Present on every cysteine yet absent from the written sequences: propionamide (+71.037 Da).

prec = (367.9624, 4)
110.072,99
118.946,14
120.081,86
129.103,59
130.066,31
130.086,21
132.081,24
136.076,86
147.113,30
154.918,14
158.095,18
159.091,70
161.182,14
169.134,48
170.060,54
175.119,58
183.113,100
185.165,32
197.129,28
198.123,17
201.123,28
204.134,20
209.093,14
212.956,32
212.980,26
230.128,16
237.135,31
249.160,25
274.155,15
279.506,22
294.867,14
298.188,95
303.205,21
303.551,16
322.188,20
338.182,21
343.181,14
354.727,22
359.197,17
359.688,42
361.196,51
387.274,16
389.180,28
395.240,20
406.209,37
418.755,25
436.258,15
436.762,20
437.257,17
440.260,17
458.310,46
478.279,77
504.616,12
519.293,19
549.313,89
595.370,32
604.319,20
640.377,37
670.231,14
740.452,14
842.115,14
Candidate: KYNINPVSLHVGK 99%
Modified residues: none | Theoretical neutral mass: 1467.8198 Da | Mass error: +0.5 ppm | Intensity explained: 27% | Bond coverage: 8 of 12 | Order not shown by the fragments: K1-N3, P6-V7, S8-L9
Fragment ions:
110.072: imm H
129.103: y1-H2O
130.086: y1-NH3
136.076: imm Y
147.113: y1
204.134: y2
274.155: b2-H2O
279.506: y8³⁺
303.205: y3
338.182: internal-SLH
389.180: b3-NH3
406.209: b3
418.755: y8²⁺
440.260: y4
519.293: b4
640.377: y6

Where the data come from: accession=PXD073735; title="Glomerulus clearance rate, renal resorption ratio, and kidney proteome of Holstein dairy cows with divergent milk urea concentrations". The biological source of the sample is Bos taurus. Recorded for this sample: strain: German Holstein; material: kidney cortex and medulla; medium: total mixed ration, 15% crude protein. Cleaved with trypsin. Acquired on Q Exactive HF.